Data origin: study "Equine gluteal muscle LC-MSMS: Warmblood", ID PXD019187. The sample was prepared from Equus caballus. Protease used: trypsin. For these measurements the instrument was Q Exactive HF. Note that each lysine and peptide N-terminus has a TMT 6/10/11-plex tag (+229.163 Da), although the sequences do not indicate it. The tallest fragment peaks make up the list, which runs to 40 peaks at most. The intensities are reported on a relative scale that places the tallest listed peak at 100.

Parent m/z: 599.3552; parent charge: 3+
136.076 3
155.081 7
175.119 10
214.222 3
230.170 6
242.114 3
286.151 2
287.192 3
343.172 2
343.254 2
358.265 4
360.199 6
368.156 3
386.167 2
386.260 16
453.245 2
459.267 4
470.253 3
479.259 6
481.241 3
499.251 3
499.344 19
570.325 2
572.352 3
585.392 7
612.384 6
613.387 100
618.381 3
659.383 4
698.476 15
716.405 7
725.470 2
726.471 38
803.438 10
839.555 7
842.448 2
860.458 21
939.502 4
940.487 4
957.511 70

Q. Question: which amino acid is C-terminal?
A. R, that is, arginine.

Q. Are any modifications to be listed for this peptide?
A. Nope.

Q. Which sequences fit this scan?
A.
#1 GVINILPGSGSLVGQR (confidence 99%)

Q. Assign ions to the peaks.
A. 155.08 is internal-PG | 175.12 is y1+ | 230.17 is whole tag | 242.11 is internal-PGS | 286.15 is y2-NH3+ | 287.19 is b1+ | 343.17 is y3-NH3+ | 358.27 is a2+ | 360.20 is y3+ | 386.17 is internal-PGSGS | 386.26 is b2+ | 459.27 is y4+ | 470.25 is y10-H2O++ | 479.26 is y10++ | 499.25 is internal-PGSGSL | 499.34 is b3+ | 572.35 is y5+ | 585.39 is a4+ | 613.39 is b4+ | 659.38 is y6+ | 698.48 is a5+ | 716.41 is y7+ | 726.47 is b5+ | 803.44 is y8+ | 839.56 is b6+ | 842.45 is y9-H2O+ | 860.46 is y9+ | 939.50 is y10-H2O+ | 940.49 is y10-NH3+ | 957.51 is y10+

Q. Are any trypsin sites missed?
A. No.

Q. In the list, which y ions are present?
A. y1, y3, y4, y5, y6, y7, y8, y9 and y10.